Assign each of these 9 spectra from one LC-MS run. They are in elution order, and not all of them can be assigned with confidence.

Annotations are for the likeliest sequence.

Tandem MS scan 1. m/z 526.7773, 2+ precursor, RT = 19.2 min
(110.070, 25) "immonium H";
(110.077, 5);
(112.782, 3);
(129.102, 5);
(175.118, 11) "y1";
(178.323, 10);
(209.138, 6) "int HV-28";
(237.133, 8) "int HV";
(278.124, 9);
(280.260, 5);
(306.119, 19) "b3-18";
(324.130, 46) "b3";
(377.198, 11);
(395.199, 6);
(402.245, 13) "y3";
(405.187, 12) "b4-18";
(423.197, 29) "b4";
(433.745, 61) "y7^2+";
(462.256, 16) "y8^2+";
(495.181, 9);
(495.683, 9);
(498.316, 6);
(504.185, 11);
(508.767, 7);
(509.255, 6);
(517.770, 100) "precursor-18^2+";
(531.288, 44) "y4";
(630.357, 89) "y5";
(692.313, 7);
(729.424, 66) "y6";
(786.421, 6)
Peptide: EGHVVEVQR 0.99
Mods: none | Molecular formula: C44H73N15O15 | Monoisotopic mass: 1051.5411 Da | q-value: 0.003 | Neutral mass: 1051.540 Da

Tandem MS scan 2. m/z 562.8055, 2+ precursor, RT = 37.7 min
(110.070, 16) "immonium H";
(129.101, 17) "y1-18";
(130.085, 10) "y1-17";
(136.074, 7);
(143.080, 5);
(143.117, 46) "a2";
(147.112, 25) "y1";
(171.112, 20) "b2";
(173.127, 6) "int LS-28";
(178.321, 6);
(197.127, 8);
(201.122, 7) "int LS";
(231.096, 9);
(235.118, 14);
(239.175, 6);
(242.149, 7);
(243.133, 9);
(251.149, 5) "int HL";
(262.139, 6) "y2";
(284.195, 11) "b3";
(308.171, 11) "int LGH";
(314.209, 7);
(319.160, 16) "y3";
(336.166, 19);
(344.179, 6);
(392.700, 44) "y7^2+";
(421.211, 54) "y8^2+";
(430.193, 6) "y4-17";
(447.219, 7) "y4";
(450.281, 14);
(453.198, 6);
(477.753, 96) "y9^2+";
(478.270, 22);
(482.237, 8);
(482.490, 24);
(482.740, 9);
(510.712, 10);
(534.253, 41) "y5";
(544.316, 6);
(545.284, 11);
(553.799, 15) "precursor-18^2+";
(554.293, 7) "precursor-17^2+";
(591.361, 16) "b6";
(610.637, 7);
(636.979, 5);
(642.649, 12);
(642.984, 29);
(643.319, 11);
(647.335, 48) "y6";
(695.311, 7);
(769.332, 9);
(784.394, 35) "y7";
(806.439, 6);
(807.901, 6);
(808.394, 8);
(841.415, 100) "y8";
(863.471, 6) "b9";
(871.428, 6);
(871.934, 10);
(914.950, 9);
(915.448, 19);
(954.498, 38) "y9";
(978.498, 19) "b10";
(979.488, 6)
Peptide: GLLGHLSQGDK 0.99
Mods: none | Molecular formula: C48H81N15O16 | Monoisotopic mass: 1123.5986 Da | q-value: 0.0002 | Neutral mass: 1123.596 Da

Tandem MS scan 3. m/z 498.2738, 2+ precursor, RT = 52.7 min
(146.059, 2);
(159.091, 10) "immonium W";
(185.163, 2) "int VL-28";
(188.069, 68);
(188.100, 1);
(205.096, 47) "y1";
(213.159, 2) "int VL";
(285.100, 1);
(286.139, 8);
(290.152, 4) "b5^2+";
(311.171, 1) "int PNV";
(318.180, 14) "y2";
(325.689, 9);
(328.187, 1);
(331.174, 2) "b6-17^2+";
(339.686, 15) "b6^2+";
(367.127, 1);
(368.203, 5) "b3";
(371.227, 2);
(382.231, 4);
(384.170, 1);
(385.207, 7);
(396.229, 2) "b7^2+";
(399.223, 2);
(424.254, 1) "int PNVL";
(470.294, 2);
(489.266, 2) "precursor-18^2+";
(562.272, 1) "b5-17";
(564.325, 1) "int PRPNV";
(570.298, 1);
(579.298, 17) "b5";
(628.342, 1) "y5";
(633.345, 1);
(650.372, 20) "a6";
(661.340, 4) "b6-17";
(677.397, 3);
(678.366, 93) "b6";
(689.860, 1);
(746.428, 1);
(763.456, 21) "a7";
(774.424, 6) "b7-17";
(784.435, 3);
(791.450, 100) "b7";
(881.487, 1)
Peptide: NPRPNVLW 0.99
Mods: none | Molecular formula: C46H70N14O11 | Monoisotopic mass: 994.5348 Da | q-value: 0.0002 | Neutral mass: 994.533 Da

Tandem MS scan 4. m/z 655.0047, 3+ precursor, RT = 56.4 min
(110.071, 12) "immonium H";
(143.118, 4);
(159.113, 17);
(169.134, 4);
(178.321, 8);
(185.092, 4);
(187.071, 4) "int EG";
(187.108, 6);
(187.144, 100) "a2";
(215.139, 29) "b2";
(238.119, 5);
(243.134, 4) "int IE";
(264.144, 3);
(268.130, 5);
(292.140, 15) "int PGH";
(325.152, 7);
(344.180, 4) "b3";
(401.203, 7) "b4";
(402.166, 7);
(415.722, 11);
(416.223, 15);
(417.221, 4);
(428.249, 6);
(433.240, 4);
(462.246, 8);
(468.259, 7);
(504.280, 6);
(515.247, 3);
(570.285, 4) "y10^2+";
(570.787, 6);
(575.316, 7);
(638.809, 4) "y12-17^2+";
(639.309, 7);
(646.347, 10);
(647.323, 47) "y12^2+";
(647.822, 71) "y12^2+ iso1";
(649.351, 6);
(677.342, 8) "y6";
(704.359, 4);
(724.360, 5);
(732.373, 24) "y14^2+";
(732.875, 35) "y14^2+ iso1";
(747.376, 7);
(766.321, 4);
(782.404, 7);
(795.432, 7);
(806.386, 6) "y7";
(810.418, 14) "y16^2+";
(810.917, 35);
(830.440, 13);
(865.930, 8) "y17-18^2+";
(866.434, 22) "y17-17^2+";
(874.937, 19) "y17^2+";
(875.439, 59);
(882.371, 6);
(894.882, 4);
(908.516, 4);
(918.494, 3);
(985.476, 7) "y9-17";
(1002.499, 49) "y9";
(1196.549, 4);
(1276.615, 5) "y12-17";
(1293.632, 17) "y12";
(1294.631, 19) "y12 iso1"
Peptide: TIEGVGLPGHPVEGFSRPN 0.99
Mods: none | Molecular formula: C87H135N25O27 | Monoisotopic mass: 1961.9959 Da | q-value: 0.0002 | Neutral mass: 1961.992 Da

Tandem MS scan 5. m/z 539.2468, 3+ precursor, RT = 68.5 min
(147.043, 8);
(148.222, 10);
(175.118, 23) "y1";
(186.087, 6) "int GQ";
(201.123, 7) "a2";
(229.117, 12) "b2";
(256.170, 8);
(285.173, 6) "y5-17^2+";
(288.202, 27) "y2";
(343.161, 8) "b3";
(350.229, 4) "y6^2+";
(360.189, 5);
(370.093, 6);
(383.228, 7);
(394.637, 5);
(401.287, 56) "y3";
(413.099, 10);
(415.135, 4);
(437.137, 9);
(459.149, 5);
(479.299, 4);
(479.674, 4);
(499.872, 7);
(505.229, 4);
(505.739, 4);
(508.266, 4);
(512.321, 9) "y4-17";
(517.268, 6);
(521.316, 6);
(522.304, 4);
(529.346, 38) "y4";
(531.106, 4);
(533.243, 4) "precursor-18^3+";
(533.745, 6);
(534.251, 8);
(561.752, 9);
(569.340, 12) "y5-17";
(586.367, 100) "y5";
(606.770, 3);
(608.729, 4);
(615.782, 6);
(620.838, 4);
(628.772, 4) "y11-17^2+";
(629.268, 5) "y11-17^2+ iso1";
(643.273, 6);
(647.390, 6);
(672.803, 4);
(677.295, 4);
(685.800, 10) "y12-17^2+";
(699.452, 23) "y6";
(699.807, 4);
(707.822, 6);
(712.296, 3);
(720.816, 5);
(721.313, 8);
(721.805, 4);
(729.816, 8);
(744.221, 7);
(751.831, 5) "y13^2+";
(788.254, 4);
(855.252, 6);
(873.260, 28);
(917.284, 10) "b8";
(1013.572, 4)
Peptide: IDNYTGAELGQLIR with an iron(III) ion in place of three protons (+52.911 Da); the site is not settled 0.90
Neutral mass: 1614.719 Da

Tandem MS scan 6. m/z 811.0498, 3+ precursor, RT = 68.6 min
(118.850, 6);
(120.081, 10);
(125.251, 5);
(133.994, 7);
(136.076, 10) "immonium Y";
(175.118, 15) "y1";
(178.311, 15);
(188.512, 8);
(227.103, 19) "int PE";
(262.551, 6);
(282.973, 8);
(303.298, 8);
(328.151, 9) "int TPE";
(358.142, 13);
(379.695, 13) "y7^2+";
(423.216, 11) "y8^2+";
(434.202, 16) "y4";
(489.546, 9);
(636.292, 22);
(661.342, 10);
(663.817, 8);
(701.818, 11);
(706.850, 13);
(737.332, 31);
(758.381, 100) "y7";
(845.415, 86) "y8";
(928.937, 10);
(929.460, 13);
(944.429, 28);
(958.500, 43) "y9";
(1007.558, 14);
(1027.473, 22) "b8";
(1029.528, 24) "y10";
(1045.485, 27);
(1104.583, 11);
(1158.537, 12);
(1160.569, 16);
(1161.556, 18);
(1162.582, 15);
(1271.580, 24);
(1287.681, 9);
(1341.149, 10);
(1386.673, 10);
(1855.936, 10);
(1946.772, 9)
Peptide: VC[Nethylmaleimide]ANHYITPEM[Oxidation]ALSPNIGSDR with an M+2 precursor 0.45; or VC[Nethylmaleimide]ANH[Oxidation]YITPEMALSPNIGSDR with an M+2 precursor 0.25; or VC[Nethylmaleimide]ANHYITP[Oxidation]EMALSPNIGSDR with an M+2 precursor 0.20
Neutral mass: 2430.128 Da (M+2 peak)

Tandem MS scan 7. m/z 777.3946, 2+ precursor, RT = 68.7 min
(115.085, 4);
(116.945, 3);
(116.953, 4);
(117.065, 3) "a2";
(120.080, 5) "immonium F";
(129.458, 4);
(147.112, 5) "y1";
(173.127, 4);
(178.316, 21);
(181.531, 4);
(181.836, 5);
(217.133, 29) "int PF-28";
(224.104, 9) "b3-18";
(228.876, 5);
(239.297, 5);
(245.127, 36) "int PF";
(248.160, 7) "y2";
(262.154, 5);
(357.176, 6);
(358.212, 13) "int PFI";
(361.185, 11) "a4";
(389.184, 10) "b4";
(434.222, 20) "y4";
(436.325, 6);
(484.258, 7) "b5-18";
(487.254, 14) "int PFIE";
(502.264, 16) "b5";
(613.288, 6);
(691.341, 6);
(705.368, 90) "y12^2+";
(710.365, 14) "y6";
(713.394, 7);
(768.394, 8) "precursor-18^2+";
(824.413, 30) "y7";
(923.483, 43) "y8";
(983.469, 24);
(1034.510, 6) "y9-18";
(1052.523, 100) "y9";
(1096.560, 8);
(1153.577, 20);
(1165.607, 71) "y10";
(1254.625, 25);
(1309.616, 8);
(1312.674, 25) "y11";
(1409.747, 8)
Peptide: GSPFIEVNYLGETK 0.99
Mods: none | Molecular formula: C71H108N16O23 | Monoisotopic mass: 1552.7773 Da | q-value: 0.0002 | Neutral mass: 1552.775 Da

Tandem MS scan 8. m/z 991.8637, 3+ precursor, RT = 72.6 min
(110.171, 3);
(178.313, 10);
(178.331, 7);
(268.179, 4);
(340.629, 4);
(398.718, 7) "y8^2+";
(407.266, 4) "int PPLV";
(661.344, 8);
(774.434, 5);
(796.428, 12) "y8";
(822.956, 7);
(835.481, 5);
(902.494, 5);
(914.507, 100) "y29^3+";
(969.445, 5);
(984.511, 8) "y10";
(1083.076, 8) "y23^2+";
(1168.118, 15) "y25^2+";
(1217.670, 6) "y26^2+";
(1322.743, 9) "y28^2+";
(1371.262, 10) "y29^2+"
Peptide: MTPPLVGLGGSRPSTPGGTLLSTPPATSAPR 0.60
Neutral mass: 2972.569 Da

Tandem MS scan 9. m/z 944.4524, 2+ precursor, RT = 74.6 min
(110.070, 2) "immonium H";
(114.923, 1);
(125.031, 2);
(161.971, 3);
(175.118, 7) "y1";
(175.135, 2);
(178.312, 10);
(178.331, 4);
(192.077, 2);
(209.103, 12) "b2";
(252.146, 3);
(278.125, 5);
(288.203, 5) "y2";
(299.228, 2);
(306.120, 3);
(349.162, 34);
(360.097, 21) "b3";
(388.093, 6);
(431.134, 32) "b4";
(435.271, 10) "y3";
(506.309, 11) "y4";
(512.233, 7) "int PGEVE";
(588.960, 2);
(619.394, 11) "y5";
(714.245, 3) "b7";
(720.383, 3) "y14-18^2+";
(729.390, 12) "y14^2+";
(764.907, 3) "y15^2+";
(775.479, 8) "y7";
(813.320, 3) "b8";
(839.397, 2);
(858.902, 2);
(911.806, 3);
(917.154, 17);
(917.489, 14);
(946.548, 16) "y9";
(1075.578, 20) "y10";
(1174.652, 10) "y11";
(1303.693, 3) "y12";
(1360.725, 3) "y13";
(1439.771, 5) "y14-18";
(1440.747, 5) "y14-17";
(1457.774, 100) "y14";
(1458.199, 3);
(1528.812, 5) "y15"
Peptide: AHC[Trioxidation]APGEVEGNGVLAFIR 0.90
Mods: trioxidation on C3 | Molecular formula: C80H126N24O27S | Monoisotopic mass: 1886.8945 Da | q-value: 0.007 | Neutral mass: 1886.890 Da

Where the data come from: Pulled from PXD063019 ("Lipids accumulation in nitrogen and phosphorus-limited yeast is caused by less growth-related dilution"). The study covers Yarrowia lipolytica and Rhodotorula toruloides. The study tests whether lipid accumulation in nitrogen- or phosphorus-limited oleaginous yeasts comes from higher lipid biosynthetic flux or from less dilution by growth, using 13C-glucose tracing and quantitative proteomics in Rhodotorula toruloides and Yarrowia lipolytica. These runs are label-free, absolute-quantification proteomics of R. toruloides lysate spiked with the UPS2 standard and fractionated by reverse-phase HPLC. Recorded for this sample: strain: IFO0880; material: cells; method: label-free data-dependent acquisition, Orbitrap Fusion Lumos. Proteolysis: trypsin. MS/MS fragmentation: HCD.